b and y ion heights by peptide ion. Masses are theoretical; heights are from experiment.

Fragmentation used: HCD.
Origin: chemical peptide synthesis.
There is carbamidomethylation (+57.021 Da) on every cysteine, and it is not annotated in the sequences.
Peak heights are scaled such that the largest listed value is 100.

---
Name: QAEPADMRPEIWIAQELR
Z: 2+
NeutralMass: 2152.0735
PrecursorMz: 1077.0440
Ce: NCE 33
mz: [175.119, 200.103, 288.203, 329.146, 417.246, 616.341, 705.896, 729.425, 771.417, 899.404, 912.975, 915.505, 977.496, 1028.589, 1125.499, 1254.684, 1424.663, 1537.747, 1608.784, 1865.885]
RelativeIntensity: [16, 6, 22, 8, 2, 5, 2, 2, 100, 3, 30, 4, 1, 7, 3, 24, 3, 4, 2, 2]
assignment: ["y_1", "b_2", "y_2", "b_3", "y_3", "y_5", "y_11 2+", "y_6", "y_12 2+", "b_8", "y_15 2+", "y_7", "y_16 2+", "y_8", "b_10", "y_10", "b_12", "b_13", "b_14", "b_16"]

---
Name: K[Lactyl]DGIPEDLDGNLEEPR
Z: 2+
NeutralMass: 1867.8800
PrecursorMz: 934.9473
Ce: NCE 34
mz: [175.119, 316.150, 373.172, 486.256, 583.309, 827.378, 1339.638, 1496.723]
RelativeIntensity: [96, 8, 26, 31, 100, 12, 35, 27]
assignment: ["y_1", "b_2", "b_3", "b_4", "b_5", "b_7", "b_12", "y_13"]

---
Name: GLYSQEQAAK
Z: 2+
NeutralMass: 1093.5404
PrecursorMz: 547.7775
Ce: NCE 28
mz: [147.113, 171.113, 218.150, 289.187, 334.176, 337.677, 381.193, 417.246, 421.208, 462.725, 519.267, 546.288, 674.347, 761.379, 924.442]
RelativeIntensity: [12, 25, 9, 12, 13, 3, 3, 11, 5, 50, 1, 25, 30, 100, 60]
assignment: ["y_1", "b_2", "y_2", "y_3", "b_3", "y_6 2+", "y_7 2+", "y_4", "b_4", "y_8 2+", "y_9 2+", "y_5", "y_6", "y_7", "y_8"]

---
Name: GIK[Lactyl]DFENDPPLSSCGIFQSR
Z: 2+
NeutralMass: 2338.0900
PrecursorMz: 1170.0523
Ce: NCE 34
mz: [171.113, 175.119, 262.151, 371.229, 390.210, 486.256, 537.278, 633.324, 650.362, 707.383, 762.367, 991.437]
RelativeIntensity: [16, 72, 42, 62, 35, 28, 100, 24, 10, 39, 14, 11]
assignment: ["b_2", "y_1", "y_2", "b_3", "y_3", "b_4", "y_4", "b_5", "y_5", "y_6", "b_6", "b_8"]